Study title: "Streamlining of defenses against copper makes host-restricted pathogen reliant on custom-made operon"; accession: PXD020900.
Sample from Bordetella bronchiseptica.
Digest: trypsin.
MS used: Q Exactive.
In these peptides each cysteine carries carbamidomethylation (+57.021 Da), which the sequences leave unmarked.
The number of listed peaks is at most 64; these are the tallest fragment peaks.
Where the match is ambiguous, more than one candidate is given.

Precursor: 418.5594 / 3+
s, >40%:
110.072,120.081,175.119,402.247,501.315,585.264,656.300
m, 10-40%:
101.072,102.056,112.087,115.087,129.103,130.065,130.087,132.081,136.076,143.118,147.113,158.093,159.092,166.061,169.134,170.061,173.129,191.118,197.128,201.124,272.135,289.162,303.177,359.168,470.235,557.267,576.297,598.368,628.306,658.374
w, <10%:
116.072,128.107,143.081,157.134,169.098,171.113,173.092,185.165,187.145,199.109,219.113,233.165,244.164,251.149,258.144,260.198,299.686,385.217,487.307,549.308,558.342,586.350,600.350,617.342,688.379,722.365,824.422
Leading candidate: DSRPEAPVLNR, probability 0.99
Mods: none
Monoisotopic mass: 1252.6524 Da
Bond coverage: 7 of 10
Species: Bordetella bronchiseptica
Precursor neutral mass: 1252.656 Da
Residues whose order the peaks leave open: D1-R3, P4-E5
Fragment assignments: 102.056 imm(E); 112.087 imm(R-NH3); 158.093 y1-NH3; 175.119 y1; 272.135 y2-NH3; 289.162 y2; 299.686 y5++; 359.168 b3; 385.217 y3-NH3; 402.247 y3; 470.235 int(SRPE); 501.315 y4; 557.267 a5; 585.264 b5; 598.368 y5; 628.306 a6; 656.300 b6